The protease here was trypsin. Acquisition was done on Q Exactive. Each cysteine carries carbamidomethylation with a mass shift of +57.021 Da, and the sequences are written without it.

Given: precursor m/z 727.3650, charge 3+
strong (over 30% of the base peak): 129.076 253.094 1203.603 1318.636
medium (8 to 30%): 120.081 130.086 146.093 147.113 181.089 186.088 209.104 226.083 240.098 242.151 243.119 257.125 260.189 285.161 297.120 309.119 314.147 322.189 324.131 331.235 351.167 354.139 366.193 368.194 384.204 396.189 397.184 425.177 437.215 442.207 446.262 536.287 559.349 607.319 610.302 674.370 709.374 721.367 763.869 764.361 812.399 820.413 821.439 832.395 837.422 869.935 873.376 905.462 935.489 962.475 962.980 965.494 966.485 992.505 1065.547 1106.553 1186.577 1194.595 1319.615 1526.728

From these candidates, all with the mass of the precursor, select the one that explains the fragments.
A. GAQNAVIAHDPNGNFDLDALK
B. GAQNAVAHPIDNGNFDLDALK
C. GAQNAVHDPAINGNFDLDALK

Final answer: A, GAQNAVIAHDPNGNFDLDALK.

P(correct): 99%
Peaks accounted for: 1203.603 = y11; 253.094 = int(HD); 1318.636 = y12; 324.131 = int(AHD); 820.413 = y15^2+; 331.235 = y3; 559.349 = y5; 147.113 = y1; 442.207 = b5; 821.439 = y7; 437.215 = int(IAHD); 869.935 = y16^2+; 257.125 = b3; 992.505 = y9; 763.869 = y14^2+; 425.177 = b5-NH3; 354.139 = b4-NH3; 209.104 = int(AH); 674.370 = y6; 314.147 = int(AQN); 962.980 = y18^2+ isotope; 240.098 = b3-NH3; 1186.577 = y11-NH3; 186.088 = int(NA); 446.262 = y4; 322.189 = int(IAH); 721.367 = precursor-H2O^3+; 962.475 = y18^2+; 130.086 = y1-NH3; 1526.728 = y14; 905.462 = y17^2+; 120.081 = immonium F; 1106.553 = y10; 935.489 = y8